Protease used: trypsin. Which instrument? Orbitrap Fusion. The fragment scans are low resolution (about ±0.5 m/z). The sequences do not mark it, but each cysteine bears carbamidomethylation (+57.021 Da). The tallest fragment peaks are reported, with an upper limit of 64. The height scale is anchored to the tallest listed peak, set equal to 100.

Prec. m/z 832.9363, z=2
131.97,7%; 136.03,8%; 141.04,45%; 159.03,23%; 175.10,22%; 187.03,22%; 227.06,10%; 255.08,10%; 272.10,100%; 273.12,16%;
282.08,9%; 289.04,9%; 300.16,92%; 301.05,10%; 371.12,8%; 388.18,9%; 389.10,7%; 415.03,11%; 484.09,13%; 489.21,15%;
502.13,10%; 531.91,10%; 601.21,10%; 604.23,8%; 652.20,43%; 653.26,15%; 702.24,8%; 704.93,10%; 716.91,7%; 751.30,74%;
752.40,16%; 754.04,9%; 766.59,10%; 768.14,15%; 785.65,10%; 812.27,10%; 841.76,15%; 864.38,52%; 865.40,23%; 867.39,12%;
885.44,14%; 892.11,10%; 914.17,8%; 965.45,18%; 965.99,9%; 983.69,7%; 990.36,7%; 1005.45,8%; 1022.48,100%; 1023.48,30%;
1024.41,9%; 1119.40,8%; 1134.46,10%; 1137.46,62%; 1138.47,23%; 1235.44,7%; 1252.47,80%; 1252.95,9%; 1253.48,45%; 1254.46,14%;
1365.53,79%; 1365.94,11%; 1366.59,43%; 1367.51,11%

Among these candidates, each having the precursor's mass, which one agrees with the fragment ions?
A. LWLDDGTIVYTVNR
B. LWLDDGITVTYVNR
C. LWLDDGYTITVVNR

A, sequence LWLDDGTIVYTVNR. b and y ions matched to peaks: 14 for A, 12 for B and 9 for C.

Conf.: confident
Fragment assignments: y1 175.10; y2 289.04; y3 388.18; y4 489.21; y5 652.20; y6 751.30; y7 864.38; y8 965.45; y9 1022.48; y10 1137.46; y11 1252.47; y12 1365.53; b2 300.16; b8 914.17; y3-NH3 371.12; y9-NH3 1005.45; y10-H2O 1119.40; y11-NH3 1235.44; b2-H2O 282.08; a2 272.10; Y immonium 136.03; W immonium 159.03; y5 isotope 653.26; y6 isotope 752.40; y7 isotope 865.40; y9 isotope 1023.48; y10 isotope 1138.47